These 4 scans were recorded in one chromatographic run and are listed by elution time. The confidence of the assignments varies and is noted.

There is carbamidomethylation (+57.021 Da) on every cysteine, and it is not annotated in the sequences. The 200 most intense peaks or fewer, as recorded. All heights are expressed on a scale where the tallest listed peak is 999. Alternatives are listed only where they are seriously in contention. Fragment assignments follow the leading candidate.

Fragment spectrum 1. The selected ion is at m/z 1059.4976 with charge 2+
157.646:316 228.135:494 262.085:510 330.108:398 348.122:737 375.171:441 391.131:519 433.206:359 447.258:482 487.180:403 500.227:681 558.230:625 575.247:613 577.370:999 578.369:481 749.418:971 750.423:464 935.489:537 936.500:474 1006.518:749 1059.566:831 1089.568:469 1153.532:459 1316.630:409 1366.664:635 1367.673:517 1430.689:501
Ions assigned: 577.370 is y(4)+ | 749.418 is y(6)+ +GD | 935.489 is y(8)+ +AD | 1006.518 is y(9)+ +A | 1316.630 is y(11)+ +YM[Oxidation] | 1430.689 is y(12)+ +N | 228.135 is b(2)+ +LN | 375.171 is b(3)+ +M[Oxidation] | 575.247 is b(5)+ +EA | 1089.568 is y(10)-CH4SO+ | 1366.664 is y(12)-CH4SO+ | 487.180 is b(4)-NH3+ | 558.230 is b(5)-NH3+ | 262.085 is internal NM[Oxidation] | 348.122 is internal M[Oxidation]EA | 391.131 is internal NM[Oxidation]E | 578.369 is y(4)+ iso1 | 750.423 is y(6)+ iso1 | 936.500 is y(8)+ iso1 | 1367.673 is y(12)-CH4SO+ iso1
What it could be:
  LNM[Oxidation]EAINYM[Oxidation]AADGDFK[Acetyl]IK	probable
Molecular formula: C92H144N22O31S2
Neutral mass: 2116.981 Da

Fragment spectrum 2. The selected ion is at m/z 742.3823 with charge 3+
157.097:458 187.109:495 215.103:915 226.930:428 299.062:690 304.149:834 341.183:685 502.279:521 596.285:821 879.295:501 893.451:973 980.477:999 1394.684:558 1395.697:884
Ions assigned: 596.285 is y(5)+ | 893.451 is y(8)+ +PSI | 980.477 is y(9)+ +S | 215.103 is b(2)+ +VD | 187.109 is a(2)+ | 341.183 is internal PDK
What it could be:
  VDLPDKYPFK[Acetyl]SPSIGFMNK	uncertain
  VDLPDK[Acetyl]YPFKSPSIGFMNK	outside chance
Positional isomers that this scan does not fully resolve.
Neutral mass: 2224.125 Da

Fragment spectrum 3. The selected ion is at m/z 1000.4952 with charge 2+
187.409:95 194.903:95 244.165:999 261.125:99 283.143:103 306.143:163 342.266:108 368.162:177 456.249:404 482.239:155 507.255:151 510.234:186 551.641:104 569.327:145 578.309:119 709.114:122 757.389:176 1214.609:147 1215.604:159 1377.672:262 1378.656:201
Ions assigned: 244.165 is y(2)+ +PK | 456.249 is y(4)+ +PD | 569.327 is y(5)+ +L | 757.389 is y(7)+ +GM | 1214.609 is y(11)+ | 1377.672 is y(12)+ +Y | 306.143 is b(3)+ +AAY | 510.234 is b(5)+ +FG | 482.239 is a(5)+ | 368.162 is internal YFG | 1215.604 is y(11)+ iso1
What it could be:
  AAYFGIYDTAK[Acetyl]GMLPDPK	probable
Molecular formula: C93H138N20O27S
Neutral mass: 1998.976 Da

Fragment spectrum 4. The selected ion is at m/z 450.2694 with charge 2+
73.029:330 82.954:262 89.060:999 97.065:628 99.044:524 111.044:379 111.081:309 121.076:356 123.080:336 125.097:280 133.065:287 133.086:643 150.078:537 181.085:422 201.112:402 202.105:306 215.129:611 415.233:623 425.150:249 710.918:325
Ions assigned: none made
What it could be: unknown
Neutral mass: 898.524 Da

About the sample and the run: The sample was obtained from Mus musculus. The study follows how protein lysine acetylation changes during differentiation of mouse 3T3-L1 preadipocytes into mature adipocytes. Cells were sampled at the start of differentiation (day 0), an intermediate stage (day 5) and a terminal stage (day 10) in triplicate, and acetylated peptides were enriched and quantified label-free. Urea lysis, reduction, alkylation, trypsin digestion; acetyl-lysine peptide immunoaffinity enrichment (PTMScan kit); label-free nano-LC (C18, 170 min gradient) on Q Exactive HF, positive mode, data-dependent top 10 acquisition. Sample details: strain: 3T3-L1; material: differentiating adipocyte cells; extract: acetyl-lysine peptide immunoaffinity enrichment. Proteins were cut into peptides with trypsin. MS used: Q Exactive HF.